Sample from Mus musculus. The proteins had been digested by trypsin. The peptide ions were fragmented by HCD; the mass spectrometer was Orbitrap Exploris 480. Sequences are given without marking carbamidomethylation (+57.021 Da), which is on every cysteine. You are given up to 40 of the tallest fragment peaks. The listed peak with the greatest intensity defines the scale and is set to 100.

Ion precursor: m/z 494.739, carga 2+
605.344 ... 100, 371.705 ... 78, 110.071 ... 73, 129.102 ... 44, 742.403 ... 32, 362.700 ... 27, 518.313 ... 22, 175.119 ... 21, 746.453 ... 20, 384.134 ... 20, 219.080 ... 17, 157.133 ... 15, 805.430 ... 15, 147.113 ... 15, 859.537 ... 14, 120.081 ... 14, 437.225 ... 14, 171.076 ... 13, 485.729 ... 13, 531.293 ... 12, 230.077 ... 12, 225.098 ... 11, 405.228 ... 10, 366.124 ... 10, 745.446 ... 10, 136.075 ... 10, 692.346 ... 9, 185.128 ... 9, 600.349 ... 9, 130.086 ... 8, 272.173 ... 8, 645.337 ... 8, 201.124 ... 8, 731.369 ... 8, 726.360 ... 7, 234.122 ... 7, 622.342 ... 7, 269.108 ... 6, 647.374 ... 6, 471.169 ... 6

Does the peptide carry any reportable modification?
None to report.

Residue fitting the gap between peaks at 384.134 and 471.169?
The gap is 87.035, which matches serine (S), residue mass 87.032.

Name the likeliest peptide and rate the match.
DMHSLVMR
Assignment confidence: 99%

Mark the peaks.
immonium H 110.07; y1 175.12; int(SL) 201.12; a2 219.08; int(HS) 225.10; int(MH) 269.11; y6-H2O^2 362.70; b3-H2O 366.12; y6^2 371.71; b3 384.13; y3 405.23; y7^2 437.23; b4 471.17; prec-H2O^2 485.73; y4 518.31; y5 605.34; y6 742.40

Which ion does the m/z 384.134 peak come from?
The ion at m/z 384.134 is b3, corresponding to the first 3 residues (DMH), charge 1+.

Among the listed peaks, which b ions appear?
b3 and b4.

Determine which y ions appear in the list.
y1, y3, y4, y5, y6 and y7.

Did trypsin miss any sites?
Count: 0.